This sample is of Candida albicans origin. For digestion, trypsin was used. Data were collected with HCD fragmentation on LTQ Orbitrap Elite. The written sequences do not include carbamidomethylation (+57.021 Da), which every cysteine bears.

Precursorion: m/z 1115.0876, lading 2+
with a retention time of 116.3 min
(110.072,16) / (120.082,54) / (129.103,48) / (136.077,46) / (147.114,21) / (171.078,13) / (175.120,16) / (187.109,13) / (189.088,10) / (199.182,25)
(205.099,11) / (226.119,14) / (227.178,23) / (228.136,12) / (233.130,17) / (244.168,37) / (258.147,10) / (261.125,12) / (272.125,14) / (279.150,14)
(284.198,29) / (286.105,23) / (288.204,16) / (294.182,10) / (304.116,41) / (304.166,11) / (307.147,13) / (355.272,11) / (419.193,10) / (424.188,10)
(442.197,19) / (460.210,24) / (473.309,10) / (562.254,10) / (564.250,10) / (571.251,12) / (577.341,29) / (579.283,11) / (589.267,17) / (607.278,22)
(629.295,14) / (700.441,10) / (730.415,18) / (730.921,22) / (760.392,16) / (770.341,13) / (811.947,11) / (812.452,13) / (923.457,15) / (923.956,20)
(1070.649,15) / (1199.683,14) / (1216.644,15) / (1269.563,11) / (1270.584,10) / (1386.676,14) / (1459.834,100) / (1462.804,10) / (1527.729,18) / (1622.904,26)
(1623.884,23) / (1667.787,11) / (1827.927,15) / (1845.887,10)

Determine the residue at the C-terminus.
K = lysine.

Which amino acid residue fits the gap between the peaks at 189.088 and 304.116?
Difference 115.028, in line with aspartate (D) (residue mass 115.027).

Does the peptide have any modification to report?
Nope.

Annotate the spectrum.
147.114 (y1 +K), 244.168 (y2 +P), 473.309 (y4 +TK), 700.441 (y6 +NL), 1070.649 (y10), 1459.834 (y13 +PYE), 730.415 (y13^2), 1622.904 (y14 +Y), 811.947 (y14^2), 189.088 (b2 +ST), 304.116 (b3 +D), 460.210 (b5 +VG), 607.278 (b6 +F), 770.341 (b7 +Y), 129.103 (y1-H2O), 171.078 (b2-H2O), 286.105 (b3-H2O), 442.197 (b5-H2O), 589.267 (b6-H2O), 579.283 (a6), 199.182 (internal II-CO), 205.099 (internal GF), 227.178 (internal II), 228.136 (internal IN), 233.130 (internal YP-CO), 258.147 (internal GSI), 261.125 (internal YP), 272.125 (internal DVG), 304.166 (internal VGF), 419.193 (internal DVGF), 424.188 (internal YPY), 120.082 (immonium F), 136.077 (immonium Y), 730.921 (y13^2+i), 812.452 (y14^2+i)

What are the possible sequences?
STDVGFYPYEGSIINLTKPK
Confidence: highly likely
Alternative assignments: n/a

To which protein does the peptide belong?
Vesicular-fusion protein SEC18 (SEC18, P34732), residues 225 to 244.

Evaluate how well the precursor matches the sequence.
The theoretical value, m/z 1115.0755, yields a relative error of +10.8 ppm.

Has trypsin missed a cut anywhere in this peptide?
It has none.